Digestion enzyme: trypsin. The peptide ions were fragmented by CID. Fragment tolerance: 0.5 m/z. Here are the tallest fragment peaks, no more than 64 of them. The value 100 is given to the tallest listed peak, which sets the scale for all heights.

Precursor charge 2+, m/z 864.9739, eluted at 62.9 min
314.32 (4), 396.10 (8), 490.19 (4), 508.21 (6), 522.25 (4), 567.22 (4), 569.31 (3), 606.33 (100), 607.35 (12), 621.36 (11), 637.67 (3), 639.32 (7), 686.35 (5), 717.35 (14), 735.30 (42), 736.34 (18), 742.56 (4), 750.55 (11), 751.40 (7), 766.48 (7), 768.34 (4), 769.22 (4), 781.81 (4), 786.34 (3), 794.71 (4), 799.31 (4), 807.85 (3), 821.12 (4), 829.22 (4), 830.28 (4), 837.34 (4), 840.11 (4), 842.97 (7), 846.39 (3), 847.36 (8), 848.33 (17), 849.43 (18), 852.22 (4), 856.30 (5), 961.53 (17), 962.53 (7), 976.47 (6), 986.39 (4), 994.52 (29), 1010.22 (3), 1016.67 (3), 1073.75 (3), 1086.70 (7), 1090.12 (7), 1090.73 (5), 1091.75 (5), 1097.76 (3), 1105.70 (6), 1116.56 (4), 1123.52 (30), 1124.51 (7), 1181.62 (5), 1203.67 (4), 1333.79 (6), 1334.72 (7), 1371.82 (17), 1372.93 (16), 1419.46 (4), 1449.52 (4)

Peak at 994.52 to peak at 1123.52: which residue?
The separation is 129.00, consistent with glutamate (E) at residue mass 129.04.

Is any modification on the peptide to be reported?
Yes. Reportable: a heavy SILAC label on K15.

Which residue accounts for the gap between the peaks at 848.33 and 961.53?
The distance between the peaks is 113.20, which fits the residue mass of leucine or isoleucine (L/I), 113.08.

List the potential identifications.
EVEPALELLEPIDQK(+6.02) (confidence 99%)

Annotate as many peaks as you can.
{"y3": 396.10, "y5": 606.33, "y6": 735.30, "y7": 848.33, "y8": 961.53, "y10": 1203.67, "y12": 1371.82, "y12++": 686.35, "b6": 639.32, "b7": 768.34, "b9": 994.52, "b10": 1123.52, "b12": 1333.79, "y6-H2O": 717.35, "b5-H2O": 508.21, "b6-H2O": 621.36, "b9-H2O": 976.47, "y5 isotope": 607.35, "y6 isotope": 736.34, "y8 isotope": 962.53, "b10 isotope": 1124.51, "y12 isotope": 1372.93}

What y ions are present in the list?
y3, y5, y6, y7, y8, y10 and y12.

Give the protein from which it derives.
Rab GDP dissociation inhibitor alpha (Gdi1, P50396), residues 365 to 379.